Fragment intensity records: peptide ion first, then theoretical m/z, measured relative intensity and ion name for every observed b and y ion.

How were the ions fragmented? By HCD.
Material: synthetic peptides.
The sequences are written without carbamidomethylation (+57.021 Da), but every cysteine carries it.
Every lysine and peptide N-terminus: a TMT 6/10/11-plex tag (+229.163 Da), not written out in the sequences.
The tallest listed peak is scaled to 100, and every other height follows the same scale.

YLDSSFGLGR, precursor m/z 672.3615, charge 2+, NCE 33
175.119 | 38.0% [y1];
232.140 | 8.0% [y2];
345.224 | 3.0% [y3];
393.234 | 42.0% [b1];
402.246 | 7.0% [y4];
506.318 | 15.0% [b2];
549.314 | 4.0% [y5];
621.345 | 87.0% [b3];
636.346 | 6.0% [y6];
708.377 | 8.0% [b4];
723.378 | 100.0% [y7];
795.409 | 21.0% [b5];
838.405 | 17.0% [y8];
942.477 | 9.0% [b6];
951.489 | 24.0% [y9];
999.498 | 30.0% [b7];
1112.583 | 8.0% [b8];
1169.604 | 8.0% [b9]

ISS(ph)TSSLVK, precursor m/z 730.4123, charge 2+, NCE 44
343.254 | 62.0% [b1];
376.276 | 100.0% [y1];
430.286 | 23.0% [b2];
475.344 | 32.0% [y2];
588.428 | 11.0% [y3];
675.460 | 11.0% [y4];
762.492 | 9.0% [y5];
863.540 | 6.0% [y6]

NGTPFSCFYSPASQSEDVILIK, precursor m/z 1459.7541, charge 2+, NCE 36
344.213 | 21.0% [b1];
376.276 | 100.0% [y1];
401.235 | 19.0% [b2];
489.360 | 60.0% [y2];
502.282 | 92.0% [b3];
602.444 | 89.0% [y3];
715.528 | 43.0% [y4];
746.403 | 31.0% [b5];
814.596 | 42.0% [y5];
833.435 | 21.0% [b6];
929.623 | 15.0% [y6];
993.466 | 45.0% [b7];
1058.666 | 9.0% [y7];
1140.535 | 52.0% [b8];
1145.698 | 24.0% [y8];
1273.756 | 12.0% [y9];
1303.598 | 71.0% [b9];
1360.788 | 15.0% [y10];
1390.630 | 70.0% [b10];
1528.878 | 57.0% [y12];
1558.720 | 8.0% [b12];
1615.910 | 22.0% [y13];
1778.974 | 6.0% [y14]

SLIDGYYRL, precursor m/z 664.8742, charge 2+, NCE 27
132.102 | 1.0% [y1];
288.203 | 2.0% [y2];
317.202 | 10.0% [b1];
430.286 | 9.0% [b2];
451.266 | 2.0% [y3];
543.370 | 7.0% [b3];
599.327 | 25.0% [b8++];
658.397 | 100.0% [b4];
671.351 | 92.0% [y5];
715.419 | 7.0% [b5];
786.378 | 6.0% [y6];
878.482 | 13.0% [b6];
899.462 | 4.0% [y7];
1012.546 | 4.0% [y8];
1041.545 | 5.0% [b7]

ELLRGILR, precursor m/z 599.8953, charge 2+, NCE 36
175.119 | 100.0% [y1];
288.203 | 7.0% [y2];
359.213 | 27.0% [b1];
371.245 | 7.0% [b4++];
399.755 | 3.0% [b5++];
401.287 | 2.0% [y3];
420.793 | 29.0% [y7++];
456.297 | 8.0% [b6++];
458.309 | 23.0% [y4];
472.297 | 14.0% [b2];
512.839 | 20.0% [b7++];
585.381 | 12.0% [b3];
614.410 | 3.0% [y5];
727.494 | 3.0% [y6];
741.482 | 9.0% [b4];
798.503 | 4.0% [b5];
840.578 | 10.0% [y7];
911.588 | 10.0% [b6];
1024.672 | 54.0% [b7]

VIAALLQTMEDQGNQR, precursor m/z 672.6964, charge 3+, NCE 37
175.119 | 7.0% [y1];
303.178 | 4.0% [y2];
329.239 | 9.0% [b1];
417.220 | 3.0% [y3];
442.323 | 8.0% [b2];
474.242 | 15.0% [y4];
513.360 | 22.0% [b3];
584.397 | 86.0% [b4];
602.300 | 32.0% [y5];
697.481 | 100.0% [b5];
717.327 | 22.0% [y6];
810.565 | 27.0% [b6];
846.370 | 28.0% [y7];
938.624 | 6.0% [b7];
977.411 | 20.0% [y8];
1039.671 | 1.0% [b8];
1078.458 | 24.0% [y9];
1206.517 | 7.0% [y10]

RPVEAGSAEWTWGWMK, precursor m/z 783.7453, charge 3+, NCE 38
356.221 | 6.0% [b4++];
376.276 | 66.0% [y1];
386.271 | 16.0% [b1];
391.740 | 2.0% [b5++];
420.250 | 3.0% [b6++];
463.766 | 16.0% [b7++];
499.285 | 19.0% [b8++];
507.316 | 80.0% [y2];
563.806 | 80.0% [b9++];
582.393 | 2.0% [b3];
656.846 | 24.0% [b10++];
693.396 | 38.0% [y3];
707.370 | 17.0% [b11++];
711.435 | 7.0% [b4];
750.417 | 100.0% [y4];
828.920 | 4.0% [b13++];
839.494 | 2.0% [b6];
926.526 | 5.0% [b7];
936.496 | 32.0% [y5];
997.563 | 8.0% [b8];
1037.544 | 15.0% [y6];
1126.605 | 42.0% [b9];
1223.623 | 4.0% [y7];
1312.685 | 4.0% [b10];
1413.732 | 6.0% [b11]